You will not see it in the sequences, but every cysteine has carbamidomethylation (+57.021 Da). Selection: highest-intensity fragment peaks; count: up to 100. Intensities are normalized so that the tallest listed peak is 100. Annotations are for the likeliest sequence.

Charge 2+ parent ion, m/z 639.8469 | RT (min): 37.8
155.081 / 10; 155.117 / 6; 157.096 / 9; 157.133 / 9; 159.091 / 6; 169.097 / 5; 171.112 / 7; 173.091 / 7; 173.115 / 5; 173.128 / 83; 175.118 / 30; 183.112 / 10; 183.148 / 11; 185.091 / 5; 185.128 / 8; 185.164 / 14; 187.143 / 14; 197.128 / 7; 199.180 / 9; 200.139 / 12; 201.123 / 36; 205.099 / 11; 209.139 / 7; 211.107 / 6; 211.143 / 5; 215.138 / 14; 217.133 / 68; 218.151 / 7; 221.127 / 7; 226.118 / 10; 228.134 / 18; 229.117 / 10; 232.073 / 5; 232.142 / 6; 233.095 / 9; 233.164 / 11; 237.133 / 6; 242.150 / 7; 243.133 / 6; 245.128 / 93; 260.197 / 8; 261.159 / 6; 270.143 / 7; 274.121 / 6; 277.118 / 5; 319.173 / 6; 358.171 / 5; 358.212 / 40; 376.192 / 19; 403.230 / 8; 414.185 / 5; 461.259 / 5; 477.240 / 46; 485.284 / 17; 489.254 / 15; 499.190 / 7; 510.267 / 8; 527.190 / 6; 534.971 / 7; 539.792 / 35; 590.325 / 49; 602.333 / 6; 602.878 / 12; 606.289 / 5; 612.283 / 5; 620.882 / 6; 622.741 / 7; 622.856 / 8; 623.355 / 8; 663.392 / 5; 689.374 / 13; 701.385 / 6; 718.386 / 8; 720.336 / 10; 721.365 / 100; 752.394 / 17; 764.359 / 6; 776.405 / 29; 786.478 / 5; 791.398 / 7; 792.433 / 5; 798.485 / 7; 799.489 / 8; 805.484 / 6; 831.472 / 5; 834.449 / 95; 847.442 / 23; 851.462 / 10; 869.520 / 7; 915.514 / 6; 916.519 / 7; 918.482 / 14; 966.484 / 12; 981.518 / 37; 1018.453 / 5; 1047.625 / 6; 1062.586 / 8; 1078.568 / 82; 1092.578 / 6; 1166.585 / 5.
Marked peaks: 175.118 y1 | 232.142 y2 | 319.173 y3 | 376.192 y4 | 477.240 y5 | 590.325 y6 | 721.365 y7 | 834.449 y8 | 981.518 y9 | 1078.568 y10 | 539.792 y10++ | 201.123 b2 | 689.374 b6 | 183.112 b2-H2O | 173.128 a2 | 187.143 internal IT-CO | 197.128 internal VP | 215.138 internal IT | 217.133 internal PF-CO | 233.164 internal FI-CO | 245.128 internal PF | 261.159 internal FI | 358.212 internal PFI | 489.254 internal PFIM | 602.333 internal PFIMI
Top candidate: TVPFIMITGSGR (confident, 99%)
Modifications: none
Elemental formula: C57H95N15O16S
Error: -0.7 ppm
Share of listed intensity explained: 60%
Measured neutral mass: 1277.679 Da
Order not fixed by the main ion series: T1-V2

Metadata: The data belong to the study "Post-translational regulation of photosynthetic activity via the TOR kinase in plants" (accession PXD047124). Sampled organism(s): Nicotiana benthamiana. Conditions of this sample: material: leaf; treatment: AZD-8055 (TOR inhibitor); dose: 10 µM. The protease here was trypsin. Spectra were acquired by HCD fragmentation; the instrument was Q Exactive.